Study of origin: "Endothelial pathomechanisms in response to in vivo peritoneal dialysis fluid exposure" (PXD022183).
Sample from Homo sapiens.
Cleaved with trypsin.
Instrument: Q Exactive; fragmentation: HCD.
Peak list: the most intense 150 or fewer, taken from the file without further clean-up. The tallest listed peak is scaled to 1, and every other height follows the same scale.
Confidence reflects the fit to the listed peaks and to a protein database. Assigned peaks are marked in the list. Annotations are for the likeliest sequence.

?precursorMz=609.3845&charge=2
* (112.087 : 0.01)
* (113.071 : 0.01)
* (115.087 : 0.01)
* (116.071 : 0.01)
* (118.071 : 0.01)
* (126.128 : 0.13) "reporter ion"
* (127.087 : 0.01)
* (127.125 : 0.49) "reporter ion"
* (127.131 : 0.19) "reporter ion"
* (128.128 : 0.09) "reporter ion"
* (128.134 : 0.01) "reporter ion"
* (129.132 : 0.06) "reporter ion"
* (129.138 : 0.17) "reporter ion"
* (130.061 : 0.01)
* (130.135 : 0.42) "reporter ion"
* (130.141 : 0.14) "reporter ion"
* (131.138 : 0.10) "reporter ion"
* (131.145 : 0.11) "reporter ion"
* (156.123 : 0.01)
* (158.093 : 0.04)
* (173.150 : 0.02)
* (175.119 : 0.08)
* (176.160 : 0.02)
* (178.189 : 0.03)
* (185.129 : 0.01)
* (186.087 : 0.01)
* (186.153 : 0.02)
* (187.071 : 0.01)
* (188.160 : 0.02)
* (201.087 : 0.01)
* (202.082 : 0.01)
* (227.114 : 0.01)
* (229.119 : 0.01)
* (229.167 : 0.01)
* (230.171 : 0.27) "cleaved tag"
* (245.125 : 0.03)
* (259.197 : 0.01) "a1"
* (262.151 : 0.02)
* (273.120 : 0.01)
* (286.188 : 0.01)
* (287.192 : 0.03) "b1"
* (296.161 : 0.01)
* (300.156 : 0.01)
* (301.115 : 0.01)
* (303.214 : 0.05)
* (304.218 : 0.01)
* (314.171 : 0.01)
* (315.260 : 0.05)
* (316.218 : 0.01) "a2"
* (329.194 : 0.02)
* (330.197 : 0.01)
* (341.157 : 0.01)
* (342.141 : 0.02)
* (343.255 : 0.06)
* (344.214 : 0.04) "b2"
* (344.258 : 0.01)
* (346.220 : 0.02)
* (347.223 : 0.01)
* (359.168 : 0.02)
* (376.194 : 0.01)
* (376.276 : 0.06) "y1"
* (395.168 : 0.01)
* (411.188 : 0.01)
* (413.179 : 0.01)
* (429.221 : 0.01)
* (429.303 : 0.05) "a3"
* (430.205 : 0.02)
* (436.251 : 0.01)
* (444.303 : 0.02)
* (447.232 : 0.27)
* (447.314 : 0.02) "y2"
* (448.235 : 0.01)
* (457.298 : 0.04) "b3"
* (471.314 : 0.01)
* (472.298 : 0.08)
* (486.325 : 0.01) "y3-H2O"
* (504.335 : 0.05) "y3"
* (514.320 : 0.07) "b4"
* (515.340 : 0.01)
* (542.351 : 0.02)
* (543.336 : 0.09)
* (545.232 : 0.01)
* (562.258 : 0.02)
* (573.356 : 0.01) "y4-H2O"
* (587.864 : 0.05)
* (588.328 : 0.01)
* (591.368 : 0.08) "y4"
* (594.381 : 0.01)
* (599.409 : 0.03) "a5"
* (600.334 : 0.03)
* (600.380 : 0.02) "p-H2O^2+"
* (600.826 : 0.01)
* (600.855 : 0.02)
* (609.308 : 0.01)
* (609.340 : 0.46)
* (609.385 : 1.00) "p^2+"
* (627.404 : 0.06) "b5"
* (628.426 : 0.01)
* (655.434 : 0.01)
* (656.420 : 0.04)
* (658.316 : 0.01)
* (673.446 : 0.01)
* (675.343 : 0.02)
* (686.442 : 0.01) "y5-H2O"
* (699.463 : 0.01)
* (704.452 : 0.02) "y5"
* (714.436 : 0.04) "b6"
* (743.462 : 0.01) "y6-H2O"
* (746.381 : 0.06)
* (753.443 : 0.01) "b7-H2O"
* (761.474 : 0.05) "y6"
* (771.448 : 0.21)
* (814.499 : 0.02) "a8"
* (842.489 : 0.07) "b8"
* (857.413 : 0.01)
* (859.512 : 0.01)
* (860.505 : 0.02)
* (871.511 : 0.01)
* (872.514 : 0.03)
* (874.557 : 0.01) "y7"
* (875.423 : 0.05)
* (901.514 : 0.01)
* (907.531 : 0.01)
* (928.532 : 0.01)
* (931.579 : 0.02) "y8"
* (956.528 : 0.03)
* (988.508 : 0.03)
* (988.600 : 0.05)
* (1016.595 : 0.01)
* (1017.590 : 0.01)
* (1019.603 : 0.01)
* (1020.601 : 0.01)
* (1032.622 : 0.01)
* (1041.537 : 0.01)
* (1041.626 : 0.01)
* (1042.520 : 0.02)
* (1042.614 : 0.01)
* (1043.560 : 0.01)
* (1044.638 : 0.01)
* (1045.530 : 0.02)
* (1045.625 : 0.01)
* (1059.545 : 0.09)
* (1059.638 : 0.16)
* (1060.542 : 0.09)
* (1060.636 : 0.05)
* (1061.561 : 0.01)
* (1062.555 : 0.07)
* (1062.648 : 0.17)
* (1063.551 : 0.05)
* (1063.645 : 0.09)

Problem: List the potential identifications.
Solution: [TMT6plex]-GGLGLSGAK[TMT6plex] - confident, 99%
Likely co-fragmented peptide: [TMT6plex]-LEALDANSR, charge 2, m/z 609.34; its peaks: 175.119 y1; 262.151 y2; 376.194 y3; 447.232 y4; 472.298 b2; 543.336 b3; 562.258 y5; 656.420 b4; 675.343 y6; 746.381 y7; 771.448 b5; 875.423 y8; 956.528 b7; 1043.560 b8